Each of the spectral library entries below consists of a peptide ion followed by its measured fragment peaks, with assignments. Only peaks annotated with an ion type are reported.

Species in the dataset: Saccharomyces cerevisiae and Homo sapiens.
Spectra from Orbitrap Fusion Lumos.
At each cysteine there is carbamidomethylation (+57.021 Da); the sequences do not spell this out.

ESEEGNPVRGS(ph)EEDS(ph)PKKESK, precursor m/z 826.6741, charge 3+
189.087 44 a2
199.072 100 b2-H2O
217.083 42 b2
234.146 91 y2
328.115 78 b3-H2O
345.178 33 y3-H2O
346.126 24 b3
358.720 36 y6 2+
363.189 44 y3
393.231 39 y7-H3PO4 2+
450.745 27 y8-H3PO4 2+
457.157 25 b4-H2O
491.284 46 y4
620.269 46 y10-NH3 2+
716.433 77 y6
785.453 28 y7-H3PO4
794.017 80 precursor-H3PO4 3+
867.910 92 y15-H3PO4 2+
953.442 84 y17-H3PO4 2+
1017.962 29 y18-H3PO4 2+
Match probability: 99%